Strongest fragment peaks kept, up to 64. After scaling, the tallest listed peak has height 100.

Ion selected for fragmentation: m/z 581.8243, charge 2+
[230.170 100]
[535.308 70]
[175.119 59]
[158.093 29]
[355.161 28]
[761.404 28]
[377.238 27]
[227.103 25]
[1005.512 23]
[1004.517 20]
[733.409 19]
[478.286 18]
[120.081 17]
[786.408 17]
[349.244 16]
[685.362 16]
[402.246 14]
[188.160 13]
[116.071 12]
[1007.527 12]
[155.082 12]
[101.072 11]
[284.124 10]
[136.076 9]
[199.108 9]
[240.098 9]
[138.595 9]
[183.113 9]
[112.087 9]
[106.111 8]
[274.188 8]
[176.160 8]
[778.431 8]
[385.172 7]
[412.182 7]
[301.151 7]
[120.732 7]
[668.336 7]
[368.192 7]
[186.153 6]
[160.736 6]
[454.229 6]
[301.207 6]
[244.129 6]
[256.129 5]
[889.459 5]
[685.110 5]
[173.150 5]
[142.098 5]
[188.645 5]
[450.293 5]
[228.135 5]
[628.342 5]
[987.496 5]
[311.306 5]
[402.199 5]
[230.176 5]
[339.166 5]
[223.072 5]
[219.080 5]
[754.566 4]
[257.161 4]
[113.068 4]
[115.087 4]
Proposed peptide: [+229.1629]-FTGPEQVR
Assignment confidence: confident, 99%
Alternatives: -
PTMs: a TMT 6/10/11-plex tag on the N-terminus
Formula: C49[13C]4H84N13[15N]O15
Cleavages seen: 6 of 7
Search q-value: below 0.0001
Measured neutral mass: 1161.634 Da
Peak identities:
[230.170 100] intact tag
[535.308 70] b3+
[175.119 59] y1+
[158.093 29] y1-NH3+
[355.161 28] int(PEQ)
[761.404 28] b5+
[377.238 27] b1+
[227.103 25] int(PE)
[1005.512 23] none
[1004.517 20] none
[733.409 19] a5+
[478.286 18] b2+
[120.081 17] imm. F
[786.408 17] y7+
[349.244 16] a1+
[685.362 16] y6+
[402.246 14] y3+
[188.160 13] none
[116.071 12] none
[1007.527 12] none
[155.082 12] int(GP)
[101.072 11] imm. Q
[284.124 10] int(GPE)
[136.076 9] none
[199.108 9] int(PE-CO)
[240.098 9] none
[138.595 9] none
[183.113 9] none
[112.087 9] imm. R-NH3
[106.111 8] none
[274.188 8] y2+
[176.160 8] none
[778.431 8] none
[385.172 7] int(TGPE)
[412.182 7] int(GPEQ)
[301.151 7] none
[120.732 7] none
[668.336 7] y6-NH3+
[368.192 7] none
[186.153 6] none
[160.736 6] none
[454.229 6] int(PEQV)
[301.207 6] none
[244.129 6] none
[256.129 5] int(TGP)
[889.459 5] b6+
[685.110 5] none
[173.150 5] none
[142.098 5] none
[188.645 5] none
[450.293 5] a2+
[228.135 5] int(QV)
[628.342 5] y5+
[987.496 5] none
[311.306 5] none
[402.199 5] none
[230.176 5] none
[339.166 5] none
[223.072 5] none
[219.080 5] none
[754.566 4] none
[257.161 4] y2-NH3+
[113.068 4] none
[115.087 4] none

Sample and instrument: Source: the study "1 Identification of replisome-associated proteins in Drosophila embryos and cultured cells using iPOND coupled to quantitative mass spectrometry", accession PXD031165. In terms of species, the sample is from Drosophila melanogaster. Conditions of this sample: material: whole embryos; time: 3-5 h after egg laying (post-MZT); extract: iPOND streptavidin pull-down of EdU-labelled nascent chromatin; multiplexed conditions: EdU pulse and thymidine chase replicates. Enzymatic digestion was performed using trypsin. Fragment ions were generated by HCD.